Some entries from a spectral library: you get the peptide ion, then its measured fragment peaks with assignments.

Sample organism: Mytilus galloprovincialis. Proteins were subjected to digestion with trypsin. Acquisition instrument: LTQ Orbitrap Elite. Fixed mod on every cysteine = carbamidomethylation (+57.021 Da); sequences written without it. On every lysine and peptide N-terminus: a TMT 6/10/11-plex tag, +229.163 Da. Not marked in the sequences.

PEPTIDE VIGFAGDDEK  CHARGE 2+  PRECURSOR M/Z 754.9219
261.269:100
253.241:85
230.170:85 [tag ion]
255.261:78
329.238:37 [b(1)]
1067.521:36 [y(8)]
1351.700:23
1352.720:21
1180.606:20 [y(9)]
301.243:19 [a(1)]
1353.749:19
505.317:18 [y(2)]
376.275:16 [y(1)]
1004.522:15 [b(8)]
792.391:15 [y(5)]
1354.724:14
863.432:14 [y(6)]
620.344:13 [y(3)]
1350.715:13
442.321:12 [b(2)]
646.413:11 [b(4)]
499.344:11 [b(3)]
1010.493:9 [y(7)]
618.417:9 [a(4)]
175.119:8
889.495:8 [b(7)]
1084.704:8
255.249:7
1279.664:7
1212.757:7
1195.728:7
188.159:6
735.372:6 [y(4)]
483.220:5
456.293:5
1280.712:5
1151.571:5
1336.697:5
328.256:4
1134.573:4
257.268:4
120.081:4 [immonium F]
351.312:4
110.071:4
298.140:4
1400.229:4
910.395:4
857.955:3
349.306:3
1067.680:3
253.119:3
1471.754:3
1152.597:3
717.451:3 [b(5)]
914.596:3
725.231:3
132.142:2
927.778:2
464.476:2
733.823:2
586.302:2
715.061:2
169.098:2
101.071:2
Probability correct: 0.99